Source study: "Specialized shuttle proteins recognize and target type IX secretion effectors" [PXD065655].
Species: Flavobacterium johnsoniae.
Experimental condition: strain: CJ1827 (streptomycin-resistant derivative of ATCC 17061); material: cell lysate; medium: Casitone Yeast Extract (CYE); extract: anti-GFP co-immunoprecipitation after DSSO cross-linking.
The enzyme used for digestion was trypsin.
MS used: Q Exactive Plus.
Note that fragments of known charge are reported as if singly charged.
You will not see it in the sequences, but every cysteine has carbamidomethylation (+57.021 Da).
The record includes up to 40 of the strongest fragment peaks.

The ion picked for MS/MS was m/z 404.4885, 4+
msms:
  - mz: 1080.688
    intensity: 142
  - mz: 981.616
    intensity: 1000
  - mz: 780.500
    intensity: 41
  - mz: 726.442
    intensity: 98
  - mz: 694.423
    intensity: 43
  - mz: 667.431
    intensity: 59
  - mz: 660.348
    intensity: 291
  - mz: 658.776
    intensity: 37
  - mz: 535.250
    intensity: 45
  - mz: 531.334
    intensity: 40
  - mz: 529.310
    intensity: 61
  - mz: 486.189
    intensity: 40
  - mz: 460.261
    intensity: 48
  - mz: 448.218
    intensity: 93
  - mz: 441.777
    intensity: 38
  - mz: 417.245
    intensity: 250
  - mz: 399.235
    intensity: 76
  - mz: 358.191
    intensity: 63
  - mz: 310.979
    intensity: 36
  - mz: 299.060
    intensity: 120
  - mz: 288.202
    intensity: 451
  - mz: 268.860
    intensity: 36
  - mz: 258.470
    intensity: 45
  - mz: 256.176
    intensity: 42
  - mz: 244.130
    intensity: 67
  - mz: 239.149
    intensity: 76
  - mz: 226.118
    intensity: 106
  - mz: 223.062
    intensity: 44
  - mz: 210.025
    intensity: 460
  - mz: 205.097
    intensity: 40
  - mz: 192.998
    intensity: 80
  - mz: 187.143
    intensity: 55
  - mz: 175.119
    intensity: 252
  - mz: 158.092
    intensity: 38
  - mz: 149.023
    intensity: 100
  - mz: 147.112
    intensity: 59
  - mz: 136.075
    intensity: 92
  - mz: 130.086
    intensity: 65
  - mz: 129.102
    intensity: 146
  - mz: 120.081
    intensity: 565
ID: DKFGSVVRPVLELR
Chance of being right: 99%
Precursor error: -0.3 ppm; Explained intensity: 62%; Cleavages seen: 9 of 13; Protein's organism: Flavobacterium johnsoniae; Order not shown by the fragments: D1-K2, F3-G4, P9-L11
Identified fragments:
mz,ion
120.08,imm F
158.09,y1-NH3
175.12,y1
205.10,int(FG)
226.12,b2-H2O
244.13,b2
256.18,int(VR)
288.20,y2
358.19,b7-H2O++
399.24,y3-H2O
417.25,y3
441.78,y7++
448.22,b4
535.25,b5
726.44,y6
981.62,y8
1080.69,y9